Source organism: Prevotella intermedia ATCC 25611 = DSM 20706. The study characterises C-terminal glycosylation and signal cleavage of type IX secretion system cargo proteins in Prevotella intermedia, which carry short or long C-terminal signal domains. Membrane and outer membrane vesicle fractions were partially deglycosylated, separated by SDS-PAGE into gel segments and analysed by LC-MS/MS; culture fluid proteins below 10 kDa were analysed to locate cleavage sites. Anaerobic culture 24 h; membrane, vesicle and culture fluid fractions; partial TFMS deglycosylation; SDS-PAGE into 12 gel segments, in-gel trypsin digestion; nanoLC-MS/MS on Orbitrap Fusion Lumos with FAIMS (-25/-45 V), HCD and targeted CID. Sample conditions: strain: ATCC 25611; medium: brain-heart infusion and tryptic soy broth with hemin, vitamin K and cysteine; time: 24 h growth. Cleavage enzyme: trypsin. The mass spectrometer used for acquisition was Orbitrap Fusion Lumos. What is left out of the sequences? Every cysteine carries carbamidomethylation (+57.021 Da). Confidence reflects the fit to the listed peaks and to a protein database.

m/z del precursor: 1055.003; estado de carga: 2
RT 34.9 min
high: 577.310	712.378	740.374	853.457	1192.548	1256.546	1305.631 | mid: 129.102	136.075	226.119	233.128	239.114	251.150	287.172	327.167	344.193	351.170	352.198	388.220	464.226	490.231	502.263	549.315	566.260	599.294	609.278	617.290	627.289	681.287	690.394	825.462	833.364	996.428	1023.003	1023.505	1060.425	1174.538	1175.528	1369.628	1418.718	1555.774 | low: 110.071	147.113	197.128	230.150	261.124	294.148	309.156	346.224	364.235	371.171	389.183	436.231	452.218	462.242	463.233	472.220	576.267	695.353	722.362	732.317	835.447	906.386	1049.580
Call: YPQTHLLPVYTDDNTGM(ox)K
Match confidence: confident, 99%
Other contenders: -
Chemical formula: C93H141N23O31S; Share of listed intensity explained: 87%; Bonds covered: 13 of 17; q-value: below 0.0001
Interpreted peaks:
y1: 147.113
y2: 294.148
y3: 351.170
y4: 452.218
y5: 566.260
y6: 681.287
y9: 1060.425
y11: 1256.546
y12: 1369.628
b2: 261.124
b3: 389.183
b4: 490.231
b5: 627.289
b6: 740.374
b7: 853.457
b9: 1049.580
y1-H2O: 129.102
y2-CH4SO: 230.150
y3-CH4SO: 287.172
y4-CH4SO: 388.220
y5-CH4SO: 502.263
y6-CH4SO: 617.290
y7-CH4SO: 732.317
y8-CH4SO: 833.364
y9-CH4SO: 996.428
y11-CH4SO: 1192.548
y12-CH4SO: 1305.631
y13-CH4SO: 1418.718
y14-CH4SO: 1555.774
b3-H2O: 371.171
b4-H2O: 472.220
b5-H2O: 609.278
b6-H2O: 722.362
b7-H2O: 835.447
a2: 233.128
a5: 599.294
a6: 712.378
a7: 825.462
parent-CH4SO++: 1023.003
internal PQT-H2O: 309.156
internal PQT: 327.167
internal THL: 352.198
internal HLL: 364.235
internal PQTH: 464.226
internal PVYTD: 576.267
internal PQTHL: 577.310
internal PQTHLL: 690.394
Imm-H: 110.071
Imm-Y: 136.075
parent-CH4SO++ 13C: 1023.505